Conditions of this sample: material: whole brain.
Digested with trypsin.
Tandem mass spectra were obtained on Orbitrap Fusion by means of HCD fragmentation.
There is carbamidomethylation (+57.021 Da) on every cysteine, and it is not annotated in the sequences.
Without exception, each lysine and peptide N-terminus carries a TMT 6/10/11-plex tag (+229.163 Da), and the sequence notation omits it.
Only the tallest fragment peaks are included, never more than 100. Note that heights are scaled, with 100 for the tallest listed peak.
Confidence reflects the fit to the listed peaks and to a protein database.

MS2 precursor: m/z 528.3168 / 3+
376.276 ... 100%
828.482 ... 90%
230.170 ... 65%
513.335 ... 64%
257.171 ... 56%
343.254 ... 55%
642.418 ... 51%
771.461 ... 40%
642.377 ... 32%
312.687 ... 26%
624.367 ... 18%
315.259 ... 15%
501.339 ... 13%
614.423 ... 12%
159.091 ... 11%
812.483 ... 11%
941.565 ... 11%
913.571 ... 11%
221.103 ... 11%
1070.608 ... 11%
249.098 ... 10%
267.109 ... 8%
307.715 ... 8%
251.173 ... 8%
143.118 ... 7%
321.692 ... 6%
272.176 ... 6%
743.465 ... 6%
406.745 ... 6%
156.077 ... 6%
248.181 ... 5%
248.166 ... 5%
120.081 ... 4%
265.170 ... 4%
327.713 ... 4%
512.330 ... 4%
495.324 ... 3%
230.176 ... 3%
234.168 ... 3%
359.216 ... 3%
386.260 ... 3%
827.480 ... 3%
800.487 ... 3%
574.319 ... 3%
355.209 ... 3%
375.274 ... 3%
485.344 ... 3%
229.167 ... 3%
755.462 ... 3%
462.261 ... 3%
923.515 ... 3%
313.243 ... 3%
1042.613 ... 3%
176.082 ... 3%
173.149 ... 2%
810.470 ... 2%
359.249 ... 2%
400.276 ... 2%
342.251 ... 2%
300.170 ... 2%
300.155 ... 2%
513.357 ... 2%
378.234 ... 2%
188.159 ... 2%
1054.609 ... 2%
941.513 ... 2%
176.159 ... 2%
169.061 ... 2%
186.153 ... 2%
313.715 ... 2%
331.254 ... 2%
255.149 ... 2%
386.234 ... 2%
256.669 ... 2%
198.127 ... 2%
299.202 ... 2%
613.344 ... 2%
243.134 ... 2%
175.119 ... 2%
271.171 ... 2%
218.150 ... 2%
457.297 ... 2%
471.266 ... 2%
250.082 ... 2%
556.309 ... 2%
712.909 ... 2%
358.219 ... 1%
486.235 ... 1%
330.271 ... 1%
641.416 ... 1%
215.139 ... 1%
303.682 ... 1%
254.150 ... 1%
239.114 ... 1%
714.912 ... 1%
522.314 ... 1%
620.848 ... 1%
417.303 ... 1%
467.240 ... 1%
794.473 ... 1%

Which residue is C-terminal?
Lysine (K).

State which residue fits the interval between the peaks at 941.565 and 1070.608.
Gap: 129.043 | Match: glutamate (E) | Residue mass: 129.043

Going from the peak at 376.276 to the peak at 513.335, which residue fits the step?
The residue mass of histidine (H) is 137.059, which matches the gap of 137.059.

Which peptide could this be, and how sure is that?
LWIEGIEHK
Chance of being right: 99%
Not ruled out: none

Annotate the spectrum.
y1 376.276, b5 828.482, whole tag 230.170, y2 513.335, y2++ 257.171, b1 343.254, b3 642.418, b4 771.461, y3 642.377, y3-H2O++ 312.687, y3-H2O 624.367, a1 315.259, a2 501.339, a3 614.423, imm(W) 159.091, y5 812.483, b6 941.565, a6 913.571, b7 1070.608, int EH-H2O 249.098, int EH 267.109, y3++ 321.692, int WI-CO 272.176, a4 743.465, y5++ 406.745, y2-H2O 495.324, a5 800.487, y4 755.462, y6-H2O++ 462.261, y6-H2O 923.515, a7 1042.613, b5-H2O 810.470, y1-NH3 359.249, int WI 300.170, int IEG 300.155, y4++ 378.234, y7 1054.609, int IE 243.134, y6++ 471.266, int WIEG 486.235, int IE-CO 215.139, int EH-CO 239.114, prec-H2O+++ 522.314, y8++ 620.848, y5-H2O 794.473

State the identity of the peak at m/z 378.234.
The signal at m/z 378.234 corresponds to y4++, namely the last 4 residues (IEHK), charge 2+.